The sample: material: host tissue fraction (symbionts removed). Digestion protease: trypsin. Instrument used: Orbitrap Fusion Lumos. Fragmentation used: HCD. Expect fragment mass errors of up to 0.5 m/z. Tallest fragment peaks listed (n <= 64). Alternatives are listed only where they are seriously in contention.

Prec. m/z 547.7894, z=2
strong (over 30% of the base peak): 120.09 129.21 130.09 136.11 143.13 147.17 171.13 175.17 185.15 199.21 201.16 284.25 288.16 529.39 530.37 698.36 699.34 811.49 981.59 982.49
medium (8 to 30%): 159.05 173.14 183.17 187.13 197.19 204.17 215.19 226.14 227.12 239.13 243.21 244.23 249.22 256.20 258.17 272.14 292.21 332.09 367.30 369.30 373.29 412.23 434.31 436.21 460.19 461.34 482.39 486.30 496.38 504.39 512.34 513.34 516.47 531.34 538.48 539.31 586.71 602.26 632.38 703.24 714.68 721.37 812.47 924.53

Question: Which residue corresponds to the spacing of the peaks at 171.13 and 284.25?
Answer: The gap comes to 113.12. The residue that fits is leucine or isoleucine (L/I), residue mass 113.08.

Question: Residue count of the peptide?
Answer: Length: 10 residues.

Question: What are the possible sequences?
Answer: IGLLSEDYGK
Estimated confidence: high
Could also be: none found

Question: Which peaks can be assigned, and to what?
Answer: y1-H2O at 129.21; imm(Y) at 136.11; a2 at 143.13; y6 at 698.36; y9 at 981.59; y1 at 147.17; y7 at 811.49; b2 at 171.13; y9 M+1 at 982.49; b3 at 284.25; y6 M+1 at 699.34; y2-NH3 at 187.13; y7 M+1 at 812.47; y3 at 367.30; a4 at 369.30; a3 at 256.20; y2 at 204.17; y4 or y9-H2O^2+ at 482.39; y8 at 924.53